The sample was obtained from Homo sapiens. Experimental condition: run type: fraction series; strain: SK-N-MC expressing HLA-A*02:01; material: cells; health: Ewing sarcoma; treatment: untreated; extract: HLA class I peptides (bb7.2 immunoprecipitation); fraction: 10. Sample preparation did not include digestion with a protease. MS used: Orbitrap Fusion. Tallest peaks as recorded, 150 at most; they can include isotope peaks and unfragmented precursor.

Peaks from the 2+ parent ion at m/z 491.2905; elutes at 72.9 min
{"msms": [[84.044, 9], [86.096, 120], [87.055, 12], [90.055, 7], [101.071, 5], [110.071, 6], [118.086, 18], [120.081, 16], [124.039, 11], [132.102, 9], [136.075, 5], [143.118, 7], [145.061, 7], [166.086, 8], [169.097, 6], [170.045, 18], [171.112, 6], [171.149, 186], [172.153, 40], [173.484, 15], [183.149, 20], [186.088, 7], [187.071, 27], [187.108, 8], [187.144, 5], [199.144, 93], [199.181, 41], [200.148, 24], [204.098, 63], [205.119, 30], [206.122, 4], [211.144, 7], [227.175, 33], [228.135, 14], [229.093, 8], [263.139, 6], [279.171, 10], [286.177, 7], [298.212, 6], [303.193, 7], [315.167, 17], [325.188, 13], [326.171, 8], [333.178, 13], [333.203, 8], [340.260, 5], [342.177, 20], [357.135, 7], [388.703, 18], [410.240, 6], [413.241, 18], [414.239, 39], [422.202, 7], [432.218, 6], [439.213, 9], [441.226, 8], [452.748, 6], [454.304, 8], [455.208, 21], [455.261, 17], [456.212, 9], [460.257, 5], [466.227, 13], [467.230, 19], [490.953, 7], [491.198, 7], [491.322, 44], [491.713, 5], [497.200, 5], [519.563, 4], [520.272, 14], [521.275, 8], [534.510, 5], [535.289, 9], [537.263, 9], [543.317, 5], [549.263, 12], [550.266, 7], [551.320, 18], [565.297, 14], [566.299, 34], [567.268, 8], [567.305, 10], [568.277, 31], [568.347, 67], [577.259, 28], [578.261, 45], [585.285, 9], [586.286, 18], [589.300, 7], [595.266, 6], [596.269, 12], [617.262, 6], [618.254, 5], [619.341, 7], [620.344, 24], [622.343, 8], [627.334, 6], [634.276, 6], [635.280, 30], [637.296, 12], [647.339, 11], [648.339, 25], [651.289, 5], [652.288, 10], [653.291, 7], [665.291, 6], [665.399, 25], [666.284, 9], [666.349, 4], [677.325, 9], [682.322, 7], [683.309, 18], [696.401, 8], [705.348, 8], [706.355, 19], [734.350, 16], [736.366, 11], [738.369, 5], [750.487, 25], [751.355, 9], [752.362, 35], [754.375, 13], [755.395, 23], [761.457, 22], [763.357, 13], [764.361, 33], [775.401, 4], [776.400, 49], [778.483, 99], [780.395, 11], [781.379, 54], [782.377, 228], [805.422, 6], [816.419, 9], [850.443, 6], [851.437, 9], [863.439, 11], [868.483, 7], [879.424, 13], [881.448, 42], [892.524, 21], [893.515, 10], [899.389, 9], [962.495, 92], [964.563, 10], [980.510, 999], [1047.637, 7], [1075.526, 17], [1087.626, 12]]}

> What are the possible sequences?
* ILINNPINA	0.99

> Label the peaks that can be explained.
86.096 -> Imm-L/I, 87.055 -> Imm-N, 90.055 -> y1, 186.088 -> y2-H2O, 187.071 -> y2-NH3, 199.181 -> a2, 204.098 -> y2, 227.175 -> b2, 340.260 -> b3, 414.239 -> y4, 454.304 -> b4, 551.320 -> b5-NH3, 568.347 -> b5, 665.399 -> b6, 750.487 -> a7, 761.457 -> b7-NH3, 778.483 -> b7, 868.483 -> y8, 892.524 -> b8

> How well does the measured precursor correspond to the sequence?
Expected m/z 491.2900; deviation +1.0 ppm.

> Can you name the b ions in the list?
b2, b3, b4, b5, b6, b7 and b8.

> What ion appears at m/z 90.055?
The signal at m/z 90.055 is annotated y1: the last residue (A), charge 1+.

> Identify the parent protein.
Centriolar coiled-coil protein of 110 kDa (CCP110, O43303), residues 388 to 396.